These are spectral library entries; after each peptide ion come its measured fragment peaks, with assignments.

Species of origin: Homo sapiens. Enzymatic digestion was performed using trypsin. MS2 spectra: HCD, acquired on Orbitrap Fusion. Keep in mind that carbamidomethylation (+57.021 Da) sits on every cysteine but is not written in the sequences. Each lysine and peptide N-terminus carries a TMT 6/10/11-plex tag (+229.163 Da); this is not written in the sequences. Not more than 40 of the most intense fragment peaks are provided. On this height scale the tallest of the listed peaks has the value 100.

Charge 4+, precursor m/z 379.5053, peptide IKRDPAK
110.0712 15
157.1252 8
170.1206 12
173.4552 16
175.1189 9
184.1185 9
230.1701 92 tag ion
248.1809 10
272.6866 9 y3^2
280.5091 15
286.2090 23 b3^3
300.5564 96
304.8691 11
324.5514 100 b4^3
350.7596 22 b2^2
371.7676 9
373.2719 9
376.2754 88 y1
386.5849 35
407.7610 14
409.2643 15
420.2604 58
420.2962 13 b3-NH3^2
429.6180 10
441.8181 12
447.3136 42 y2
452.9619 27
453.2962 46
454.2988 52
477.3246 19
477.8104 93 b4-NH3^2
487.3056 15
488.3445 12
488.8437 24
544.3656 96 y3
574.3765 9
599.8768 12
600.8770 15
602.8868 10
603.8860 20
Reliability: 0.95

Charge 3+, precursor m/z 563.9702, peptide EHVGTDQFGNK
101.0708 6 Q immonium
110.0712 10 H immonium
120.0807 12 F immonium
173.4580 11
230.1700 29 tag ion
234.6419 7
244.0926 5 int(DQ)
248.1805 16
248.6394 7 b2^2
298.1735 6 b3^2
326.6839 14 b4^2
359.2120 8 b1
368.2029 10 b5-H2O^2
376.2753 28 y1
425.7161 16 b6-H2O^2
434.2268 5
434.7213 55 b6^2
443.2350 27
468.2750 6 a2
484.7535 14
489.7461 8 b7-H2O^2
490.3184 26 y2
496.2715 57 b2
498.7505 39 b7^2
530.3132 6 y3-NH3
531.8024 6
542.3177 5
546.3361 5
547.3399 100 y3
558.2911 7 precursor-NH3^3
572.2851 5 b8^2
595.3398 23 b3
652.3622 12 b4
694.4083 48 y4
753.4092 6 b5
805.4413 20 y5-NH3
822.4691 8 y5
868.4373 29 b6
937.4956 6 y6
996.4914 11 b7
Reliability: 0.99

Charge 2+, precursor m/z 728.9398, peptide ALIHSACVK
110.0713 6 H immonium
173.4557 7
176.1597 5
230.1701 40 tag ion
248.1806 9
273.2122 10 a1
301.2071 38 b1
376.2754 32 y1
386.2961 12 a2
414.2911 81 b2
456.7499 4 y6-H2O^2
465.7549 11 y6^2
475.3437 13 y2
499.3804 14 a3
527.3755 85 b3
578.8380 4 y8^2
635.3749 22 y3
636.4407 11 a4
650.3742 8
664.4353 35 b4
706.4124 33 y4
719.9359 15 precursor-H2O^2
720.4369 17 precursor-H2O^2 13C
751.4669 19 b5
773.3752 4
792.4398 4
793.4448 76 y5
822.5027 11 b6
912.4893 4 y6-H2O
930.5038 100 y6
982.5315 12 b7
1043.5873 31 y7
1081.6053 12 b8
1099.6127 4
1156.6724 15 y8
1227.7076 13
1281.7284 7
1298.7454 36
1299.7456 88
1302.7566 29
Reliability: 0.99

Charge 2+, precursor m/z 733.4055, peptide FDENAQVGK
173.1494 8
173.4534 8
173.4632 8
230.1701 87 tag ion
248.1804 14
349.2440 12 a1
376.2751 27 y1
377.2384 24 b1
433.2969 65 y2
492.2655 64 b2
532.3658 40 y3
593.3113 8 a3
621.3077 32 b3
660.4260 25 y4
700.9283 9
701.4278 74
724.4008 27 precursor-H2O^2
724.8958 66 precursor-NH3^2
731.4624 24 y5
735.3508 38 b4
778.3957 11 a5
806.3882 29 b5
845.5052 30 y6
906.4542 15 a6
934.4481 63 b6
974.5477 41 y7
1033.5150 42 b7
1089.5728 30 y8
1090.5620 21
1091.5377 8
1108.5481 12
1236.6429 26
1290.6610 9
1291.6559 13
1293.6613 13
1307.6819 36
1308.6809 80
1309.6826 84
1310.6879 85
1311.6887 100
Reliability: 0.99

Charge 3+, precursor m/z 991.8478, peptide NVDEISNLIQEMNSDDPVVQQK
173.4536 20
173.4632 19
197.1281 8 int(PV)
202.0822 12 int(SN)
230.1701 15 tag ion
258.1085 15 int(QE)
288.2031 10
376.2758 38 y1
400.7207 13
435.2298 10
464.2952 11 y6^2
492.2530 11
504.3344 39 y2
557.8002 29
615.3663 15 y3-NH3
632.3933 67 y3
687.3520 52 b4
731.4622 61 y4
742.8952 14
800.4352 46 b5
830.5295 8 y5
869.4592 14 b6-H2O
887.4677 27 b6
927.5829 92 y6
983.4958 10 b7-H2O
1001.5096 87 b7
1042.6100 26 y7
1086.6023 12 a8
1114.5936 100 b8
1157.6381 19 y8
1227.6774 64 b9
1244.6646 23 y9
1341.6859 8 y10-NH3
1355.7389 16 b10
1358.7118 28 y10
1484.7755 15 b11
1489.7484 12 y11
1729.8315 8
1745.7729 9
1746.8048 9
Reliability: 0.99

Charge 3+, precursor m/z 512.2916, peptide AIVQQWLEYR
101.0709 29 Q immonium
120.0806 4
158.0924 8 y1-NH3
159.0916 54 W immonium
170.0598 6
173.4560 13
175.1190 15 y1
230.1705 8 tag ion
240.0979 6
243.1336 4 int(LE)
272.1766 4
273.2131 4 a1
301.2070 23 b1
321.1552 9 y2-NH3
321.2132 4
338.1820 44 y2
376.2761 10
386.2960 12 a2
414.2911 100 b2
438.7220 4 y6-H2O^2
447.3106 4
449.2144 4 y3-H2O
467.2246 33 y3
485.3650 9 a3
530.3864 13
580.3090 64 y4
613.4249 6 a4
641.4188 45 b4
658.4435 6
673.8878 4
681.3746 4
681.8782 5
729.4111 4
741.4828 8 a5
752.4508 7 b5-NH3
766.3887 56 y5
769.4769 37 b5
877.4217 15 y6-NH3
894.4474 25 y6
988.4526 12
Reliability: 0.99